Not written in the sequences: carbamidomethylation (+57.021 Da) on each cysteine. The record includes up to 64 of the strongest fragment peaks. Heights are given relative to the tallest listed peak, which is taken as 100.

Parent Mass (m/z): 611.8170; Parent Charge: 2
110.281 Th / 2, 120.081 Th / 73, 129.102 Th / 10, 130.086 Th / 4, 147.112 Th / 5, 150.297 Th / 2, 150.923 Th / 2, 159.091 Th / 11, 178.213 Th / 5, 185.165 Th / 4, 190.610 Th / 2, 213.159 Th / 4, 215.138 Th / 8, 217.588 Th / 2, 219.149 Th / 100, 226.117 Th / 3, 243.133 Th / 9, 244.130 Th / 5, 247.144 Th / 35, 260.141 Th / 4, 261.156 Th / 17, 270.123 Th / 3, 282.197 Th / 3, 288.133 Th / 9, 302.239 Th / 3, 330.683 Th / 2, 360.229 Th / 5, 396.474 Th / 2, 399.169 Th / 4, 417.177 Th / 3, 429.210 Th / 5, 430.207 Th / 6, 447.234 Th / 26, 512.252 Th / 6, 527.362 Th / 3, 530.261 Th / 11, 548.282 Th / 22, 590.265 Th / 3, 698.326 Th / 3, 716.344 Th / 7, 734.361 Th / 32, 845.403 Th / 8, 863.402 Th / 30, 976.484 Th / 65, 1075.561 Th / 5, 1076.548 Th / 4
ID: FVLEWTWNK
How sure: high, 99%
Mass error: +1.0 ppm
Matched intensity: 90%
Bond coverage: 8 of 8
Measured neutral mass: 1221.619 Da
Residues the ladder does not order: none
Labelled peaks: a2 at 219.149; F immonium at 120.081; y7 at 976.484; b2 at 247.144; y5 at 734.361; y6 at 863.402; y3 at 447.234; y4 at 548.282; y2 at 261.156; W immonium at 159.091; int(LEWT) at 530.261; y1-H2O at 129.102; int(WT) at 288.133; int(LE) at 243.133; int(LE-CO) at 215.138; y5-H2O at 716.344; y3-NH3 at 430.207; int(LEW) at 429.210; b3 at 360.229; y8 at 1075.561; y2-NH3 at 244.130; y1 at 147.112; int(EWT-H2O) at 399.169; y1-NH3 at 130.086; int(VL) at 213.159; int(WT-CO) at 260.141; int(VL-CO) at 185.165; int(WT-H2O) at 270.123; int(EWT) at 417.177

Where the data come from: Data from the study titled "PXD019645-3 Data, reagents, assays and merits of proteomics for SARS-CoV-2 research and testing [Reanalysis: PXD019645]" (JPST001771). Conditions of this sample: material: cells. Enzyme used for proteolysis: trypsin. MS/MS acquired on Orbitrap Fusion Lumos.